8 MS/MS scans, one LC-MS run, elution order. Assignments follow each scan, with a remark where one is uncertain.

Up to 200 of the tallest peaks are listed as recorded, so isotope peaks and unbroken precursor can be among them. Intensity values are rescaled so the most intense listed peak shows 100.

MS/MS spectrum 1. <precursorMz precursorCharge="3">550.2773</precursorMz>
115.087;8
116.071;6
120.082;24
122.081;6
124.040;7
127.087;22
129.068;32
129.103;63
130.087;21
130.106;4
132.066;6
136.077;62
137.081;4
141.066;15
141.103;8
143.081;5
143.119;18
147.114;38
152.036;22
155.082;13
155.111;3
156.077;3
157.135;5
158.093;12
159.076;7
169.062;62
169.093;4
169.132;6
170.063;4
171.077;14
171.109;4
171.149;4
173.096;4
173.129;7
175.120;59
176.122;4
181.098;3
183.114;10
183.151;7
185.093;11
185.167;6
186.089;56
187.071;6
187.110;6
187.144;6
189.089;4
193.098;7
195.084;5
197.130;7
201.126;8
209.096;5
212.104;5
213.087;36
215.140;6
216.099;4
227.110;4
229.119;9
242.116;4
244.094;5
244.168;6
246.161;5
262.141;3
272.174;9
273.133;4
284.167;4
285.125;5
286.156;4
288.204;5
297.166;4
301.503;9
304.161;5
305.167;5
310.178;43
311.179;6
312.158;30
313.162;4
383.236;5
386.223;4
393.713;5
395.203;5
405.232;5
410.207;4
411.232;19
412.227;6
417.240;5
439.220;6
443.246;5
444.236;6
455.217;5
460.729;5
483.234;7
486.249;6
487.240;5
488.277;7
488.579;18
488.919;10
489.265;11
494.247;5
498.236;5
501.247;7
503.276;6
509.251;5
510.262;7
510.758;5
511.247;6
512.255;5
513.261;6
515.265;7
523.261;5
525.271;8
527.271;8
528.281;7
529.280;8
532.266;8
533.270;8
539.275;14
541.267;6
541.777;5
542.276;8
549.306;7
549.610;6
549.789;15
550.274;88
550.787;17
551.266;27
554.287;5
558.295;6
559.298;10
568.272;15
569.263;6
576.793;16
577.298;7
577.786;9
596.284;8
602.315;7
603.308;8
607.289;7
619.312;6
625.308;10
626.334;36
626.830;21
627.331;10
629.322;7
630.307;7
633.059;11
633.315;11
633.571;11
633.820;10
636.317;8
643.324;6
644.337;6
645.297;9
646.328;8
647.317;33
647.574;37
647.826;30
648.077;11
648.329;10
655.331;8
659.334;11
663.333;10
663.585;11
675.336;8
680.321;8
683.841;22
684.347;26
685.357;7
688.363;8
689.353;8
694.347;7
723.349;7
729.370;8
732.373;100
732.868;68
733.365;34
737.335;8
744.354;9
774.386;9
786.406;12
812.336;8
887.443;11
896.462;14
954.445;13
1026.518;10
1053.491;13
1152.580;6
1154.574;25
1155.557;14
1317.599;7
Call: GQPDVVVK[Methyl]EDEEYK
Match probability: 85%
Not ruled out: -
Monoisotopic mass: 1647.7992 Da
Neutral mass: 1647.810 Da
Residues the ladder does not order: G1-Q2, E9-D10
Peak annotations: 147.114 = y1 +K, 310.178 = y2 +Y, 439.220 = y3 +E, 568.272 = y4 +E, 812.336 = y6 +ED, 954.445 = y7 +K[Methyl], 527.271 = y8^2 +V, 1152.580 = y9 +V, 576.793 = y9^2, 626.334 = y10^2 +V, 683.841 = y11^2 +D, 732.373 = y12^2 +P, 186.089 = b2 +GQ, 129.103 = y1-H2O, 130.087 = y1-NH3, 675.336 = y11-NH3^2, 169.062 = b2-NH3, 532.266 = b10-H2O^2, 158.093 = a2, 550.274 = p^3, 312.158 = internal-PDV, 136.077 = Y immonium, 130.106 = y1-H2O M+1, 137.081 = Y immonium M+1, 170.063 = b2-NH3 M+1, 311.179 = y2 M+1, 313.162 = internal-PDV M+1, 577.298 = y9^2 M+1, 626.830 = y10^2 M+1, 627.331 = y10^2 M+2, 684.347 = y11^2 M+1, 732.868 = y12^2 M+1, 733.365 = y12^2 M+2

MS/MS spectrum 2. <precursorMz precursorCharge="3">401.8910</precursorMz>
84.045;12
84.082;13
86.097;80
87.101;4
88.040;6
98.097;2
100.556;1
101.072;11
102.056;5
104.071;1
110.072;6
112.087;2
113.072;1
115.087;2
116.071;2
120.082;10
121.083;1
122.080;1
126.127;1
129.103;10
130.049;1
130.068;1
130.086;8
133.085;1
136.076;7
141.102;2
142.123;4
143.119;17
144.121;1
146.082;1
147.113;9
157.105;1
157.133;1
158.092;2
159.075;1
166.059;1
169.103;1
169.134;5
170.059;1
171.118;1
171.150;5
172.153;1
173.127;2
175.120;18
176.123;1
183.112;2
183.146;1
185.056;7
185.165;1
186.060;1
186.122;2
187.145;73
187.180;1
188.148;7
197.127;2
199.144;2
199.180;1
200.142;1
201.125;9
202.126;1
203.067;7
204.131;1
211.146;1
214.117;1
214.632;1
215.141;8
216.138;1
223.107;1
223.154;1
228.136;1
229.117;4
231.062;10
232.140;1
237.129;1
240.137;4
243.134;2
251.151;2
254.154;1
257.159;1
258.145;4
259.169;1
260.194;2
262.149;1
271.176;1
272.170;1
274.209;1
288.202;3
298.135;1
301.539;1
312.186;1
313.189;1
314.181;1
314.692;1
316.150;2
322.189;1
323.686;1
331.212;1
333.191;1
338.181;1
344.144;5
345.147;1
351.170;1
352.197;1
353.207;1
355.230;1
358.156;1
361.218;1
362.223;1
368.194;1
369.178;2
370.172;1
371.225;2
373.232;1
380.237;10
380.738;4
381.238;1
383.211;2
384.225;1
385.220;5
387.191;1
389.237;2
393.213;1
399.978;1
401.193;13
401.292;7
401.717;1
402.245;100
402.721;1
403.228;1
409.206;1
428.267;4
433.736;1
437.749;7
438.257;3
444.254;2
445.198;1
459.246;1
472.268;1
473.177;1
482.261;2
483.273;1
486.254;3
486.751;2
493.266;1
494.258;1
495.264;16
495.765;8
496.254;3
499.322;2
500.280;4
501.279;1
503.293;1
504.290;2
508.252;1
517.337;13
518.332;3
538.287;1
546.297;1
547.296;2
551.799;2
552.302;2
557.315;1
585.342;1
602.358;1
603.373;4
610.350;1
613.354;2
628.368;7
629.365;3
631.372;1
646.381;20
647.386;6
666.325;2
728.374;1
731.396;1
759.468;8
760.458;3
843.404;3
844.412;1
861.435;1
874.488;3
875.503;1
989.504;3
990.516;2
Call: no confident match
Neutral mass: 1202.651 Da

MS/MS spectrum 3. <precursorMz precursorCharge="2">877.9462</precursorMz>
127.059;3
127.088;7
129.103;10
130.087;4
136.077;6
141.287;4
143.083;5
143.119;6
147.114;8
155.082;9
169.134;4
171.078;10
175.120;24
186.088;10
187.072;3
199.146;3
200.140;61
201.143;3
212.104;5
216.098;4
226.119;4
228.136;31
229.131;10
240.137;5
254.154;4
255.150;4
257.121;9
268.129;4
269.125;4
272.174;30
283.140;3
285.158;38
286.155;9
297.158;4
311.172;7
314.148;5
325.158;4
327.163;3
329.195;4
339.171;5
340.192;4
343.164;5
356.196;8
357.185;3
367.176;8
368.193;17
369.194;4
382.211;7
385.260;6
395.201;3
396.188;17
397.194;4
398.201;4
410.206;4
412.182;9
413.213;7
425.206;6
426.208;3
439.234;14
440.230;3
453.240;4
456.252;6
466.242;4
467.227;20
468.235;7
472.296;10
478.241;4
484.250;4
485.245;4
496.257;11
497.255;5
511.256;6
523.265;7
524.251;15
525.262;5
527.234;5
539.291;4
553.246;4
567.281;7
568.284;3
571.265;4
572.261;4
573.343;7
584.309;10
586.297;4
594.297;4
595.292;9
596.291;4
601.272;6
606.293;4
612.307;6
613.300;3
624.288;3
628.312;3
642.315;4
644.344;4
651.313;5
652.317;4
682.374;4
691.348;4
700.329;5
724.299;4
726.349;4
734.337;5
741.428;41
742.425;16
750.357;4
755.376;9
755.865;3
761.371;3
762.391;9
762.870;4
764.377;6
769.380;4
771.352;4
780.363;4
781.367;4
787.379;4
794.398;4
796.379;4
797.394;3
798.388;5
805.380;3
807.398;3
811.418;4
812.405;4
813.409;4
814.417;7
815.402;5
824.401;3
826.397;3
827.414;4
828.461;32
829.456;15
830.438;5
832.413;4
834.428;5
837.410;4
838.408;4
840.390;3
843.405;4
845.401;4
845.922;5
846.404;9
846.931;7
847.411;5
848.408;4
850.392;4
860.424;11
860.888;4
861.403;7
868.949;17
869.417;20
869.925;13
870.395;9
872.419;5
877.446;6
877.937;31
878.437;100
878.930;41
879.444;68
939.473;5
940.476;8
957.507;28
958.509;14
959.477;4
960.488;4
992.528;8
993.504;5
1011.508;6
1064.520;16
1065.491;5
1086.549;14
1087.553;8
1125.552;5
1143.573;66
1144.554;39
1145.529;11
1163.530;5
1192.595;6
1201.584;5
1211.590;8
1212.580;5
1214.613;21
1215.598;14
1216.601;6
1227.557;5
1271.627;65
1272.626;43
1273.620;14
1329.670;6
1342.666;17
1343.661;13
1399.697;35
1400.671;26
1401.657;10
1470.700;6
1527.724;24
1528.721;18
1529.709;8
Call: unidentified
Neutral mass: 1753.878 Da

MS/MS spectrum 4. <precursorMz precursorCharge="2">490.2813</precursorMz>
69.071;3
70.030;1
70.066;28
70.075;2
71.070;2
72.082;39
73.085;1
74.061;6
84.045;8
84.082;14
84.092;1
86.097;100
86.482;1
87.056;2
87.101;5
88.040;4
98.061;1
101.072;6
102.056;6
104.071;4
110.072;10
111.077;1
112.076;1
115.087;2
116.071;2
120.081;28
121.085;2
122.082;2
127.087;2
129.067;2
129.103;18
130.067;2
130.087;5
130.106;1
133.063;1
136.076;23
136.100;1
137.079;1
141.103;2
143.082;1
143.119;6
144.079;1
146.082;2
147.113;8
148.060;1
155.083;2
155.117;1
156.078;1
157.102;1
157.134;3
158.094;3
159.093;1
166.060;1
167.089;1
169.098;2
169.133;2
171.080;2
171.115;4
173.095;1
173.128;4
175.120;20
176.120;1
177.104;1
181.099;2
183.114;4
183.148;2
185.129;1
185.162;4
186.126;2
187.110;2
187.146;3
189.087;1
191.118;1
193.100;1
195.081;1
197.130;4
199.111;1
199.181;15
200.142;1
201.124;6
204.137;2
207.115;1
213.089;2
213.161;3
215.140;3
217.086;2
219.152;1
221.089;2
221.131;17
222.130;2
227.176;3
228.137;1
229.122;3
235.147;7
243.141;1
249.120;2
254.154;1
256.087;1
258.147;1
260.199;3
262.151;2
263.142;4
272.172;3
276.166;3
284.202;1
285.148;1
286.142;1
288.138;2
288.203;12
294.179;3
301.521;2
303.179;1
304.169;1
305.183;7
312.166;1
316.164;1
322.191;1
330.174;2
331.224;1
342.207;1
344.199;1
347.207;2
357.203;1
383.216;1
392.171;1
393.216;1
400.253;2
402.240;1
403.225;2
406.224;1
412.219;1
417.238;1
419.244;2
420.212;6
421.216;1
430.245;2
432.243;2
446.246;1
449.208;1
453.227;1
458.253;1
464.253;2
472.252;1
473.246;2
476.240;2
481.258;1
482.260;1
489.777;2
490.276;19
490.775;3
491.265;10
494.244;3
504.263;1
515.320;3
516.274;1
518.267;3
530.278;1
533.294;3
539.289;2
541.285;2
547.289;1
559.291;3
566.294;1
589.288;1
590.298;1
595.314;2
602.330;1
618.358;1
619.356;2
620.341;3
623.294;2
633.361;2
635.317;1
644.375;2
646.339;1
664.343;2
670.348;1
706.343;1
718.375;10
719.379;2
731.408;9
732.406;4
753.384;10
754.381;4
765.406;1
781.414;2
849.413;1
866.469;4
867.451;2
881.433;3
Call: ILGYIN[Deamidated]TGK
Match probability: 95%
Not ruled out: -
Monoisotopic mass: 978.5386 Da
Neutral mass: 978.548 Da
Residues the ladder does not order: none
Peak annotations: 147.113 = y1 +K, 204.137 = y2 +G, 305.183 = y3 +T, 420.212 = y4 +N[Deamidated], 533.294 = y5 +I, 753.384 = y7 +GY, 866.469 = y8 +L, 227.176 = b2 +IL, 284.202 = b3 +G, 129.103 = y1-H2O, 130.087 = y1-NH3, 186.126 = y2-H2O, 187.110 = y2-NH3, 516.274 = y5-NH3, 258.147 = y5-H2O^2, 199.181 = a2, 490.276 = p^2, 449.208 = internal-GYIN[Deamidated], 74.061 = T immonium, 84.082 = K-NH3 immonium, 86.097 = L/I immonium, 136.076 = Y immonium, 87.101 = L/I immonium M+1, 130.106 = y1-H2O M+1, 137.079 = Y immonium M+1, 421.216 = y4 M+1, 490.775 = p^2 M+1, 754.381 = y7 M+1

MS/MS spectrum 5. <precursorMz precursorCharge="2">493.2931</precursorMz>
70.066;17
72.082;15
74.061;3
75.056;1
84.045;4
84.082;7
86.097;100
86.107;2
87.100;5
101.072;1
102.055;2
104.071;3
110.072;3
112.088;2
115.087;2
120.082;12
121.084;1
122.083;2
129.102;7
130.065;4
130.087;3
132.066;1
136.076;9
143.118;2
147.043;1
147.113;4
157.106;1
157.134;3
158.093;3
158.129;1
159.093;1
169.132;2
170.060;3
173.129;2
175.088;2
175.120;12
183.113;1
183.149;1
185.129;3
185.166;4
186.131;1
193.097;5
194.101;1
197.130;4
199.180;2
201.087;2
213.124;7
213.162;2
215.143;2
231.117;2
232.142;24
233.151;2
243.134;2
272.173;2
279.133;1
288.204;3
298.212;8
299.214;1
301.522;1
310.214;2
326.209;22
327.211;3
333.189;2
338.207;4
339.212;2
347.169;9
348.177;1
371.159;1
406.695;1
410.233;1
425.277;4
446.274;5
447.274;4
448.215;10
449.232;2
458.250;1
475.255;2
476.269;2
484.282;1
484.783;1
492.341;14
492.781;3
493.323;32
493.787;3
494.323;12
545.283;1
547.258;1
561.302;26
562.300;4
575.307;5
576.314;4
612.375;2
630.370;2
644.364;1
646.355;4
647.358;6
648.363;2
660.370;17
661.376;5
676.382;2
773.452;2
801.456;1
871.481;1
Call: [Formyl]-IALVITDGR
Match probability: 90%
Not ruled out: -
Monoisotopic mass: 984.5604 Da
Neutral mass: 984.572 Da
Residues the ladder does not order: I1-A2
Peak annotations: 175.120 = y1 +R, 232.142 = y2 +G, 347.169 = y3 +D, 448.215 = y4 +T, 561.302 = y5 +I, 660.370 = y6 +V, 773.452 = y7 +L, 213.124 = b2 +[Formyl]-IA, 326.209 = b3 +L, 425.277 = b4 +V, 158.093 = y1-NH3, 185.129 = a2, 298.212 = a3, 484.282 = p-H2O^2, 185.166 = internal-LV-CO, 213.162 = internal-LV, 72.082 = V immonium, 74.061 = T immonium, 86.097 = L/I immonium, 112.088 = R-NH3 immonium, 87.100 = L/I immonium M+1, 299.214 = a3 M+1, 327.211 = b3 M+1, 484.783 = p-H2O^2 M+1, 661.376 = y6 M+1

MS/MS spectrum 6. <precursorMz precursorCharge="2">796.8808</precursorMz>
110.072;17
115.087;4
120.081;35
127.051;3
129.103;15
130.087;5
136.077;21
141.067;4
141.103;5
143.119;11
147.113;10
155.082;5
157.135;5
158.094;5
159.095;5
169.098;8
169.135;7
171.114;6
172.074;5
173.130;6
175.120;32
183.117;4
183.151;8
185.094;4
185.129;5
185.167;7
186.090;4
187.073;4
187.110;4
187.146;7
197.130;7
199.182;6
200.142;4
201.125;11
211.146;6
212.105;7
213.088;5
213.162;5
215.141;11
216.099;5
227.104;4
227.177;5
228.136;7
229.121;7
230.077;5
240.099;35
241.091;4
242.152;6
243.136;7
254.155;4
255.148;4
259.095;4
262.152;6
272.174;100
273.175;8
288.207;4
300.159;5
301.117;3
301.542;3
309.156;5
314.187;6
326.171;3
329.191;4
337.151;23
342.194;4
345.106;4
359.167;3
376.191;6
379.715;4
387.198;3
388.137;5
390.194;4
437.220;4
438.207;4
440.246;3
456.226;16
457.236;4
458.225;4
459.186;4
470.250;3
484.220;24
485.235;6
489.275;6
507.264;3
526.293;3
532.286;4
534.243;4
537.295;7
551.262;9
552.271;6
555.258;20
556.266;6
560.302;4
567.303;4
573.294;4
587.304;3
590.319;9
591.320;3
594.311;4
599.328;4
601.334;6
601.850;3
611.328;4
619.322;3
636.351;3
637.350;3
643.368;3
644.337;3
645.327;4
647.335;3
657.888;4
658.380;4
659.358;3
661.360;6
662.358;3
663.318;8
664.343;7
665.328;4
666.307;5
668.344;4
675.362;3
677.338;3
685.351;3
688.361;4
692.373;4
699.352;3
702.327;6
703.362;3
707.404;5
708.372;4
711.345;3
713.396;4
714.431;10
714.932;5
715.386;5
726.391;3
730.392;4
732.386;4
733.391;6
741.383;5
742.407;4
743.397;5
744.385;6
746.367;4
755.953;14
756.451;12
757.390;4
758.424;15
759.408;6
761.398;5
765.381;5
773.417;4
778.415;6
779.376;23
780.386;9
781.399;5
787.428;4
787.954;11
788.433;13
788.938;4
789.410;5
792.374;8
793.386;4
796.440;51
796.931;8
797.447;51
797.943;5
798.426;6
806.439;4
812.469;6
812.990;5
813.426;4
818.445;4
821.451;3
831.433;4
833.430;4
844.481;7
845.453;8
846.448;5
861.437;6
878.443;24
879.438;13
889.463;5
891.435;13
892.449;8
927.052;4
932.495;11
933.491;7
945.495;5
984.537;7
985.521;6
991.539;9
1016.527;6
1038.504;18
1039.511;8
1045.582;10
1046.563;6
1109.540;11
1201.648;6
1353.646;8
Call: [Formyl]-GGPPFAFVEFEDPR
Match probability: 90%
Not ruled out: -
Monoisotopic mass: 1591.7307 Da
Neutral mass: 1591.747 Da
Residues the ladder does not order: G1-P3, V8-E9, F10-E11
Peak annotations: 175.120 = y1 +R, 272.174 = y2 +P, 387.198 = y3 +D, 663.318 = y5 +FE, 891.435 = y7 +VE, 1038.504 = y8 +F, 1109.540 = y9 +A, 1353.646 = y11 +PF, 677.338 = y11^2, 240.099 = b3 +[Formyl]-GGP, 337.151 = b4 +P, 484.220 = b5 +F, 555.258 = b6 +A, 702.327 = b7 +F, 158.094 = y1-NH3, 255.148 = y2-NH3, 212.105 = a3, 309.156 = a4, 456.226 = a5, 376.191 = internal-FVE, 659.358 = internal-PPFAFV, 120.081 = F immonium, 273.175 = y2 M+1, 556.266 = b6 M+1, 1039.511 = y8 M+1

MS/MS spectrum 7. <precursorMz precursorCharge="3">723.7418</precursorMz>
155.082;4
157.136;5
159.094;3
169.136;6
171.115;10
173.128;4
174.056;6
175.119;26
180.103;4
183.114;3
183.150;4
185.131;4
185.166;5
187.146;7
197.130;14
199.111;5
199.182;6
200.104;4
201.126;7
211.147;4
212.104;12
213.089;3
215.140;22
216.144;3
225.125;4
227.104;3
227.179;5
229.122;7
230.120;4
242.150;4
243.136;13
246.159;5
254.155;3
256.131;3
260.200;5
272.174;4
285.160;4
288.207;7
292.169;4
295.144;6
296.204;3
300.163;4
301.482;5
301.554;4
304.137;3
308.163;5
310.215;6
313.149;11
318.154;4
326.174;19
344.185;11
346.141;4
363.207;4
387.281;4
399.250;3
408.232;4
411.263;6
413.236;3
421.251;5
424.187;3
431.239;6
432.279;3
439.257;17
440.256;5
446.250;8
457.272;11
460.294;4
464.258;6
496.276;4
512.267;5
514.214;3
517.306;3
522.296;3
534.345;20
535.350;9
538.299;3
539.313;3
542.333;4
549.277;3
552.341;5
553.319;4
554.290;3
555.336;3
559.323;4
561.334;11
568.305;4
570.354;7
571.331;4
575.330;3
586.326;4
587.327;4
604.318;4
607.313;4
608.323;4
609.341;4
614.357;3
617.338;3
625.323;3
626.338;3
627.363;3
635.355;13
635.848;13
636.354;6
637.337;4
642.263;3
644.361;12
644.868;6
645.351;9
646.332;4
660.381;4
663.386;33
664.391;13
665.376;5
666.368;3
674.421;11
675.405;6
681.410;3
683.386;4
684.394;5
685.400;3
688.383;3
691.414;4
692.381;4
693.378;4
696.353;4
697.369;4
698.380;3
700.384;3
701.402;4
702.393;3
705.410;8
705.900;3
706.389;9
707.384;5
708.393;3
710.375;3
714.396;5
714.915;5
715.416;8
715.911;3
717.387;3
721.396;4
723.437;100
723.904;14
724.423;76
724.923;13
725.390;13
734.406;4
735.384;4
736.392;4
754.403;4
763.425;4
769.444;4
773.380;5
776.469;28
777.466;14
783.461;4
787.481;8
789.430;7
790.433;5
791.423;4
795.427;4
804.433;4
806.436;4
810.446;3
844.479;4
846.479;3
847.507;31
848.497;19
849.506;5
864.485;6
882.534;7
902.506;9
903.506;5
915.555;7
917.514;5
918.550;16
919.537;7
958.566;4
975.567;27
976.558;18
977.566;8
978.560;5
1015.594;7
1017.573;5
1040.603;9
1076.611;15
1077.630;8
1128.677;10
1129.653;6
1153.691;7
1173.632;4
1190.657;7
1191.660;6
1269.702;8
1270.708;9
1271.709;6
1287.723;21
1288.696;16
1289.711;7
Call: Q[Deamidated]LTLLGGPTPNTGAALEFVLR
Match probability: 99%
Not ruled out: -
Monoisotopic mass: 2168.1841 Da
Neutral mass: 2168.204 Da
Residues the ladder does not order: Q1-L2, P8-T9
Peak annotations: 175.119 = y1 +R, 288.207 = y2 +L, 387.281 = y3 +V, 534.345 = y4 +F, 663.386 = y5 +E, 776.469 = y6 +L, 847.507 = y7 +A, 918.550 = y8 +A, 975.567 = y9 +G, 1076.611 = y10 +T, 1190.657 = y11 +N, 1287.723 = y12 +P, 644.361 = y12^2, 243.136 = b2 +Q[Deamidated]L, 344.185 = b3 +T, 457.272 = b4 +L, 570.354 = b5 +L, 684.394 = b7 +GG, 1173.632 = y11-NH3, 587.327 = y11-NH3^2, 1269.702 = y12-H2O, 1270.708 = y12-NH3, 635.355 = y12-H2O^2, 635.848 = y12-NH3^2, 734.406 = y14-H2O^2, 763.425 = y15-NH3^2, 791.423 = y16-H2O^2, 225.125 = b2-H2O, 326.174 = b3-H2O, 439.257 = b4-H2O, 552.341 = b5-H2O, 553.319 = b5-NH3, 864.485 = b9-H2O, 215.140 = a2, 155.082 = internal-GP, 157.136 = internal-AL-CO, 171.115 = internal-LG, 185.131 = internal-AL, 199.111 = internal-PT, 199.182 = internal-LL-CO, 200.104 = internal-GAA, 212.104 = internal-PN, 227.179 = internal-LL, 256.131 = internal-GPT, 216.144 = a2 M+1, 440.256 = b4-H2O M+1, 535.350 = y4 M+1, 636.354 = y12-NH3^2 M+1, 644.868 = y12^2 M+1, 664.391 = y5 M+1, 685.400 = b7 M+1, 777.466 = y6 M+1, 1191.660 = y11 M+1, 1271.709 = y12-NH3 M+1

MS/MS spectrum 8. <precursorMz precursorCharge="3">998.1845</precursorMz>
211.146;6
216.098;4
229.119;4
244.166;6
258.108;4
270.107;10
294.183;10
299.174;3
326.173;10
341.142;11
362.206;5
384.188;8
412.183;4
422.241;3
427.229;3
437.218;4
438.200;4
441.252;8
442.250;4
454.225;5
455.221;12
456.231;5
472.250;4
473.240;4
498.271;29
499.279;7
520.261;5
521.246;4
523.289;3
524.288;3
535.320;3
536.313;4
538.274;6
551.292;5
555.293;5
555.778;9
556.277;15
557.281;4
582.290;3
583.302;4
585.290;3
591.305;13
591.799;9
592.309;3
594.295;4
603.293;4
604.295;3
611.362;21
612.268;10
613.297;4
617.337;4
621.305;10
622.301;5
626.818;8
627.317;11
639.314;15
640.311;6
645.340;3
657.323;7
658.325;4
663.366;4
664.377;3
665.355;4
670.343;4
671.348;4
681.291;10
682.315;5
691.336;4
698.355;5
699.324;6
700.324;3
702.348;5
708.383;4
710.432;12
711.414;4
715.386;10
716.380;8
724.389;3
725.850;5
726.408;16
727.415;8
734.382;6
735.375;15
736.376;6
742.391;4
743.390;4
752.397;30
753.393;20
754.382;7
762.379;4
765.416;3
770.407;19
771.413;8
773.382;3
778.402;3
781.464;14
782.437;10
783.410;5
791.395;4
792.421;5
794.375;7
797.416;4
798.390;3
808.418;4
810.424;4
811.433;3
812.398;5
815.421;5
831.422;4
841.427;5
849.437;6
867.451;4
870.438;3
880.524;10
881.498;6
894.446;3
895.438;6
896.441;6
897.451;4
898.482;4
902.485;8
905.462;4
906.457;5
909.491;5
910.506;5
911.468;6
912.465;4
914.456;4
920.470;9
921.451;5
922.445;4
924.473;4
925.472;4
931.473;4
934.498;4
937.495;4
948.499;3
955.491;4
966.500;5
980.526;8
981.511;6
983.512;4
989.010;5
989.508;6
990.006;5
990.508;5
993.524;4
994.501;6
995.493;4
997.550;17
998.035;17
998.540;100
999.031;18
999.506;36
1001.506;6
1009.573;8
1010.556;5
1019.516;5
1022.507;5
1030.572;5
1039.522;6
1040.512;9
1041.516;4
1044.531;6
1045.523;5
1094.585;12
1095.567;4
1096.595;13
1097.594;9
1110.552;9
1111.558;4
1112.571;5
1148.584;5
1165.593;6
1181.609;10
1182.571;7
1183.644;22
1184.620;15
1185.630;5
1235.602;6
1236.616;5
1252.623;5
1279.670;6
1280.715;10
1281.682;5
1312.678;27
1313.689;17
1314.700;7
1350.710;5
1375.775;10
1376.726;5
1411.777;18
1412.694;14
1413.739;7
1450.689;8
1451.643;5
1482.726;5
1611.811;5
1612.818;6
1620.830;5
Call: [Carbamidomethyl]-TGPAATTLPDGAAAESLVESSEVAVIGFFK
Match probability: 65%
Not ruled out: -
Neutral mass: 2991.532 Da
Peak annotations: 294.183 = y2 +FK, 441.252 = y3 +F, 498.271 = y4 +G, 611.362 = y5 +I, 710.432 = y6 +V, 781.464 = y7 +A, 880.524 = y8 +V, 1009.573 = y9 +E, 1096.595 = y10 +S, 1183.644 = y11 +S, 1312.678 = y12 +E, 1411.777 = y13 +V, 906.457 = y17^2, 216.098 = b2 +[Carbamidomethyl]-TG, 384.188 = b4 +PA, 455.221 = b5 +A, 556.277 = b6 +T, 657.323 = b7 +T, 770.407 = b8 +L, 867.451 = b9 +P, 1039.522 = b11 +DG, 1110.552 = b12 +A, 1252.623 = b14 +AA, 437.218 = b5-H2O, 538.274 = b6-H2O, 639.314 = b7-H2O, 752.397 = b8-H2O, 849.437 = b9-H2O, 1450.689 = b16-H2O, 427.229 = a5, 270.107 = internal-PDG, 326.173 = internal-LPD, 412.183 = internal-PDGAA, 499.279 = y4 M+1, 557.281 = b6 M+1, 658.325 = b7 M+1, 771.413 = b8 M+1, 1097.594 = y10 M+1, 1111.558 = b12 M+1, 1112.571 = b12 M+2, 1313.689 = y12 M+1, 1314.700 = y12 M+2

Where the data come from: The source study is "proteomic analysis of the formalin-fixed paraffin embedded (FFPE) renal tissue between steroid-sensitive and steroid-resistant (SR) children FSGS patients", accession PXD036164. The sample is from Homo sapiens. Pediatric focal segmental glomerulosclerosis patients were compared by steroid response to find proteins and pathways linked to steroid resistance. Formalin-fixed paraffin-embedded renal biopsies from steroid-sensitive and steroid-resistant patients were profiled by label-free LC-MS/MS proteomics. Conditions of this sample: material: kidney biopsy, formalin-fixed paraffin-embedded; clinical group: focal segmental glomerulosclerosis (children). Proteins were digested with trypsin. The measurements used Q Exactive HF as the mass spectrometer and HCD for fragmentation.